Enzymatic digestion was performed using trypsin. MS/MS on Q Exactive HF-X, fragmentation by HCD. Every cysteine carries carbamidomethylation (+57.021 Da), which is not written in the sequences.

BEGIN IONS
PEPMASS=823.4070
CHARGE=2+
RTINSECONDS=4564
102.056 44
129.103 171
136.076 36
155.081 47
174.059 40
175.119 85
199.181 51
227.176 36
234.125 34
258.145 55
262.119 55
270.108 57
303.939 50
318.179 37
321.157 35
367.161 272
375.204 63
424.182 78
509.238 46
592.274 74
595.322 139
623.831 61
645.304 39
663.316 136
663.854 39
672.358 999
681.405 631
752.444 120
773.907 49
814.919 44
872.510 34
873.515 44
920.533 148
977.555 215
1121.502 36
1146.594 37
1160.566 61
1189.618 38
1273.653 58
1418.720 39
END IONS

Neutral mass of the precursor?
(m/z − 1.00728) × 2 = 1644.799 Da.

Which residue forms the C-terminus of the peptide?
That is arginine (R).

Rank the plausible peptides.
[+42.0106]-MEPGPDGPAAPGPAAIR (confidence 99%)

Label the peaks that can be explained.
102.06: E immonium, 155.08: internal-PG, 174.06: b1, 175.12: y1, 270.11: internal-GPD, 367.16: internal-PGPD, 424.18: internal-PGPDG, 509.24: internal-PDGPAA, 595.32: y13(2+), 623.83: y14(2+), 672.36: y15(2+), 681.41: y7, 752.44: y8, 920.53: y10, 977.56: y11

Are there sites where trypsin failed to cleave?
It has none.

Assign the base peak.
Identity of m/z 672.358: y15(2+) - the last 15 residues (PGPDGPAAPGPAAIR), charge 2+.

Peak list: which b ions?
b1.